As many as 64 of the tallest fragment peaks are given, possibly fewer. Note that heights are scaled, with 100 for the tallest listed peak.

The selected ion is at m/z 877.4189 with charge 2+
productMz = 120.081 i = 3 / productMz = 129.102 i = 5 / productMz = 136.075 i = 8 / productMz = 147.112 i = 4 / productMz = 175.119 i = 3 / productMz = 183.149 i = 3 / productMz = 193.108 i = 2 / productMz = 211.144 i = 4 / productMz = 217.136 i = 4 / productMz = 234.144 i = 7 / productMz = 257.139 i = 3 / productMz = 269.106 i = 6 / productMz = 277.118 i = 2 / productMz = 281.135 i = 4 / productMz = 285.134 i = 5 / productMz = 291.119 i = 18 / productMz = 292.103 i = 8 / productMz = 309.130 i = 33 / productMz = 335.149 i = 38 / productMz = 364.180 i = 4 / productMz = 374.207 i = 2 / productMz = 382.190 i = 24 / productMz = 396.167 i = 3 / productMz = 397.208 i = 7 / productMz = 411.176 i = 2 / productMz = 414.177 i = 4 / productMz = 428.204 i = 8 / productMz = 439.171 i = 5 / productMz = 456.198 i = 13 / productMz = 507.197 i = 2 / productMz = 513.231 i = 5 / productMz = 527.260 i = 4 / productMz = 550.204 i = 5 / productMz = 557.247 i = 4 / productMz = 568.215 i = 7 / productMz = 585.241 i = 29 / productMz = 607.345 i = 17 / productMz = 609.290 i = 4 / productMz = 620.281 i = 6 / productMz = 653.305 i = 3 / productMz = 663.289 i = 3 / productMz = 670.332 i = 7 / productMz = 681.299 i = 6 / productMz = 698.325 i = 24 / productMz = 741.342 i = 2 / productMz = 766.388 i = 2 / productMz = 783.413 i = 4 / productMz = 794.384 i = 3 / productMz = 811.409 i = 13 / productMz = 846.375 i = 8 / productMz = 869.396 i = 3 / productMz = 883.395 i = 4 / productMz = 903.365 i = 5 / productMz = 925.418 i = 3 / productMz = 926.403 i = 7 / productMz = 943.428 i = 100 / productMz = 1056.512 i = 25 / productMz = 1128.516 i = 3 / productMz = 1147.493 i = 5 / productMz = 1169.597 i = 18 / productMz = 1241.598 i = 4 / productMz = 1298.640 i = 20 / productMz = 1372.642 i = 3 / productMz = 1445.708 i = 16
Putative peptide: GNHFEILPPELGDC(cam)R (prob. 0.98)
Modified residues: carbamidomethylation on C14
Monoisotopic mass: 1752.8254 Da
Error: -1.2 ppm
Intensity explained: 78%
Source protein: Volume-regulated anion channel subunit LRRC8C (LRRC8C, Q8TDW0)
Protein positions: 761-775
Species: Homo sapiens
Neutral mass: 1752.823 Da
Residues the ladder does not order: G1-H3, P9-E10, G12-D13
Explained peaks:
productMz = 120.081 i = 3 ion = immonium F / productMz = 129.102 i = 5 ion = ? / productMz = 136.075 i = 8 ion = ? / productMz = 147.112 i = 4 ion = ? / productMz = 175.119 i = 3 ion = y1 / productMz = 183.149 i = 3 ion = internal LP-CO / productMz = 193.108 i = 2 ion = ? / productMz = 211.144 i = 4 ion = internal LP / productMz = 217.136 i = 4 ion = ? / productMz = 234.144 i = 7 ion = ? / productMz = 257.139 i = 3 ion = internal HF-CO / productMz = 269.106 i = 6 ion = ? / productMz = 277.118 i = 2 ion = internal FE / productMz = 281.135 i = 4 ion = a3 / productMz = 285.134 i = 5 ion = internal HF / productMz = 291.119 i = 18 ion = b3-H2O / productMz = 292.103 i = 8 ion = b3-NH3 / productMz = 309.130 i = 33 ion = b3 / productMz = 335.149 i = 38 ion = y2 / productMz = 364.180 i = 4 ion = ? / productMz = 374.207 i = 2 ion = ? / productMz = 382.190 i = 24 ion = ? / productMz = 396.167 i = 3 ion = internal HFE-H2O / productMz = 397.208 i = 7 ion = internal PELG / productMz = 411.176 i = 2 ion = ? / productMz = 414.177 i = 4 ion = internal HFE / productMz = 428.204 i = 8 ion = a4 / productMz = 439.171 i = 5 ion = b4-NH3 / productMz = 456.198 i = 13 ion = b4 / productMz = 507.197 i = 2 ion = y4 / productMz = 513.231 i = 5 ion = ? / productMz = 527.260 i = 4 ion = internal HFEI / productMz = 550.204 i = 5 ion = ? / productMz = 557.247 i = 4 ion = a5 / productMz = 568.215 i = 7 ion = b5-NH3 / productMz = 585.241 i = 29 ion = b5 / productMz = 607.345 i = 17 ion = ? / productMz = 609.290 i = 4 ion = internal PPELGD / productMz = 620.281 i = 6 ion = y5 / productMz = 653.305 i = 3 ion = ? / productMz = 663.289 i = 3 ion = ? / productMz = 670.332 i = 7 ion = a6 / productMz = 681.299 i = 6 ion = b6-NH3 / productMz = 698.325 i = 24 ion = b6 / productMz = 741.342 i = 2 ion = ? / productMz = 766.388 i = 2 ion = ? / productMz = 783.413 i = 4 ion = a7 / productMz = 794.384 i = 3 ion = b7-NH3 / productMz = 811.409 i = 13 ion = b7 / productMz = 846.375 i = 8 ion = y7 / productMz = 869.396 i = 3 ion = ? / productMz = 883.395 i = 4 ion = ? / productMz = 903.365 i = 5 ion = ? / productMz = 925.418 i = 3 ion = y8-H2O / productMz = 926.403 i = 7 ion = y8-NH3 / productMz = 943.428 i = 100 ion = y8 / productMz = 1056.512 i = 25 ion = y9 / productMz = 1128.516 i = 3 ion = ? / productMz = 1147.493 i = 5 ion = ? / productMz = 1169.597 i = 18 ion = y10 / productMz = 1241.598 i = 4 ion = ? / productMz = 1298.640 i = 20 ion = y11 / productMz = 1372.642 i = 3 ion = ? / productMz = 1445.708 i = 16 ion = y12

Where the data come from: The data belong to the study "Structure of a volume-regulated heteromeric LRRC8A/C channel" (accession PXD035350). Organisms in this study: Homo sapiens and Mus musculus. Proteins were cut into peptides with trypsin. Spectra from Orbitrap Exploris 480.